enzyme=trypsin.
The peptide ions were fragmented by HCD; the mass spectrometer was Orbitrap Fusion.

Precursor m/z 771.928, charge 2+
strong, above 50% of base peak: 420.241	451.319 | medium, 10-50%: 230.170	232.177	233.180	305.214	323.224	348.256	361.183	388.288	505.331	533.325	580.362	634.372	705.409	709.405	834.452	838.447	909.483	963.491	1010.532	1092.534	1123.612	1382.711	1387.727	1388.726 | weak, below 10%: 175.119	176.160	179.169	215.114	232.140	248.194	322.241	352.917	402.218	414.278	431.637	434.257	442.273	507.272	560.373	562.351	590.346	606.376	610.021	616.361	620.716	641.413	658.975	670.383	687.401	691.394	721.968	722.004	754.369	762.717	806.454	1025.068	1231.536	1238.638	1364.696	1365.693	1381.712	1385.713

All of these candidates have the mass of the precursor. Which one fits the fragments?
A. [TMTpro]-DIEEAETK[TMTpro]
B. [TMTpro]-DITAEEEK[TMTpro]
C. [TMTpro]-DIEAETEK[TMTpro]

The answer is B, [TMTpro]-DITAEEEK[TMTpro].

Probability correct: 99%
Annotated peaks: [(305.214, "whole tag"), (420.241, "b1"), (451.319, "y1"), (505.331, "a2"), (533.325, "b2"), (562.351, "y2-H2O"), (580.362, "y2"), (606.376, "a3"), (616.361, "b3-H2O"), (634.372, "b3"), (687.401, "b4-H2O"), (691.394, "y3-H2O"), (705.409, "b4"), (709.405, "y3"), (806.454, "a5"), (834.452, "b5"), (838.447, "y4"), (909.483, "y5"), (963.491, "b6"), (1010.532, "y6"), (1092.534, "b7"), (1123.612, "y7")]